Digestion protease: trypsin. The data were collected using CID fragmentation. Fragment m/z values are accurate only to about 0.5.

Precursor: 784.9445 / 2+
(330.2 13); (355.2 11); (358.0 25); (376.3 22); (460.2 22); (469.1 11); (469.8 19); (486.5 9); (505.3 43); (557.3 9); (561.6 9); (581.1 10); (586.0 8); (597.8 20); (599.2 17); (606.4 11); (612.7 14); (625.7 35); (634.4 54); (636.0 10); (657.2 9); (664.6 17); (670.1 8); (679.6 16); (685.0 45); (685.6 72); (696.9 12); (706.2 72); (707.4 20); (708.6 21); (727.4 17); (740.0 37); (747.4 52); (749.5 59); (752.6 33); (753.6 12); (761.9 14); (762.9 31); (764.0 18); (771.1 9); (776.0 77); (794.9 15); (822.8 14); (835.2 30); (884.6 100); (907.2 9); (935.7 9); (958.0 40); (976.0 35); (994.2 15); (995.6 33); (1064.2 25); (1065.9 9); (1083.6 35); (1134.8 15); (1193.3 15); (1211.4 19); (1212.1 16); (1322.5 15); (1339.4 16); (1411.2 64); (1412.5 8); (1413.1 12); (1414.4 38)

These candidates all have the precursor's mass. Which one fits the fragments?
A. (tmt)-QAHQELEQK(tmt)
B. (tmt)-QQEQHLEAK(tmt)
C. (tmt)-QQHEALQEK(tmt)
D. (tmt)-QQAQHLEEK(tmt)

(tmt)-QQAQHLEEK(tmt), candidate D. b and y ions matched: 7 for A, 8 for B, 11 for C and 16 for D.

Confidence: very high
Assignments: 330.2 [a1], 376.3 [y1], 469.1 [b2-NH3], 486.5 [b2], 505.3 [y2], 557.3 [b3], 606.4 [y8^2], 634.4 [y3], 747.4 [y4], 776.0 [parent-H2O^2], 884.6 [y5], 1083.6 [y7], 1211.4 [y8]